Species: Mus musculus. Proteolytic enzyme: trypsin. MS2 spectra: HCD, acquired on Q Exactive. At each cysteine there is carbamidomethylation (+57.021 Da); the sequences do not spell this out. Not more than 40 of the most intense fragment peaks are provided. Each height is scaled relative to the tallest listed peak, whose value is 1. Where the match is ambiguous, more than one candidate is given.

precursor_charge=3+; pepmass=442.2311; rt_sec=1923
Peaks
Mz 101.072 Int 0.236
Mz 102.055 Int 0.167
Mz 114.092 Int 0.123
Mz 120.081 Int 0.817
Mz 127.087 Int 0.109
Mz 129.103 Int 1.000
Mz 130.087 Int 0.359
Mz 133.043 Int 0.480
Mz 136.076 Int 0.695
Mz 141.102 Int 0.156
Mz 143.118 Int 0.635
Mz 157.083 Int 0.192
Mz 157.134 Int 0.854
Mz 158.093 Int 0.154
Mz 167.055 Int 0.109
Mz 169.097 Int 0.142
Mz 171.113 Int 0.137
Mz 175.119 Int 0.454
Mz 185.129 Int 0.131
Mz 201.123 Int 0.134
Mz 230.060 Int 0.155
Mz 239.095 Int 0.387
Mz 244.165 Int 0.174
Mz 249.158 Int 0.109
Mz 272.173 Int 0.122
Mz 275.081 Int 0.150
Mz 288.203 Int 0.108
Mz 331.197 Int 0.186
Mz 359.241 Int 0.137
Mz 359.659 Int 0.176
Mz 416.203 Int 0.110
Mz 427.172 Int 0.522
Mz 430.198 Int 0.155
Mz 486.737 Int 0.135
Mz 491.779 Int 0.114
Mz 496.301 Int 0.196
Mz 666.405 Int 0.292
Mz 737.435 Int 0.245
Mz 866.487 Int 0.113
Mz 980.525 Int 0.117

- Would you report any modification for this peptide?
  Modifications to report: none.

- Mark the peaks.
  175.12 → y1
288.20 → y2
359.24 → y3
496.30 → y4
666.41 → y6
737.44 → y7
866.49 → y8
980.53 → y9
185.13 → b2
158.09 → y1-NH3
157.13 → a2
102.06 → imm E
133.04 → imm C(cam)

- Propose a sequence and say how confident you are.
  ALCNEAGLHALR
P(correct): 0.99

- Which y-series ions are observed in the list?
  y1, y2, y3, y4, y6, y7, y8 and y9.

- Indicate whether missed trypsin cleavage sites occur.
  Missed cleavages: none.